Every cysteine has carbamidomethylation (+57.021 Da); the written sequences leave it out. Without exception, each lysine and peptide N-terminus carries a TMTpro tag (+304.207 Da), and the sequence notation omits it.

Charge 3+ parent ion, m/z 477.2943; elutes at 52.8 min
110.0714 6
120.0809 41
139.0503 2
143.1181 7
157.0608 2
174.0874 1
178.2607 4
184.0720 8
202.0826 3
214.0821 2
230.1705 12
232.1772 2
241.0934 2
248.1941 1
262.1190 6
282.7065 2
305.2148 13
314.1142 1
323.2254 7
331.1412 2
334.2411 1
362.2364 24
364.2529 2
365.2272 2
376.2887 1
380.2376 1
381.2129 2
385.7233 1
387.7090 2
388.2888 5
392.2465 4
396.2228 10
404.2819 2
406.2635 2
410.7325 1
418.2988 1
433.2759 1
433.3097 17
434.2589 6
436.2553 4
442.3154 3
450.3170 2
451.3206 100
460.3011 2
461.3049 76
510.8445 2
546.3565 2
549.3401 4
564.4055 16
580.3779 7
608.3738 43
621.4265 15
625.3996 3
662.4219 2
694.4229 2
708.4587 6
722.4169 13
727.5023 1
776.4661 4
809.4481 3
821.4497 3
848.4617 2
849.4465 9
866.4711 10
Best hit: GVFNSGLK, probability 0.99
PTMs: only the fixed ones; Theoretical neutral mass: 1428.8586 Da; Mass error: +1.7 ppm; Explained intensity: 77%; Bond coverage: 7 of 7; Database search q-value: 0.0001; Source protein: Succinate--CoA ligase [GDP-forming] subunit beta, mitochondrial (Suclg2, Q9Z2I8); Protein's organism: Mus musculus; Order not fixed by the main ion series: none
Fragment annotation: 120.0809 -> imm F | 174.0874 -> int(NS-28) | 184.0720 -> int(NS-18) | 202.0826 -> int(NS) | 262.1190 -> int(FN) | 282.7065 -> y2(2+) | 305.2148 -> tag ion | 334.2411 -> a1 | 362.2364 -> b1 | 433.3097 -> a2 | 451.3206 -> y1 | 461.3049 -> b2 | 564.4055 -> y2 | 580.3779 -> a3 | 608.3738 -> b3 | 621.4265 -> y3 | 694.4229 -> a4 | 708.4587 -> y4 | 722.4169 -> b4 | 809.4481 -> b5 | 848.4617 -> b6-18 | 849.4465 -> b6-17 | 866.4711 -> b6

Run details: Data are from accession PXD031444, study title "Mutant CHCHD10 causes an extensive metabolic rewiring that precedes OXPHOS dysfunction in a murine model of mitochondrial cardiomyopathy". Biological source: Mus musculus. The sample: material: heart. The protease here was trypsin. For these measurements the instrument was Orbitrap Fusion Lumos and fragmentation was done by HCD.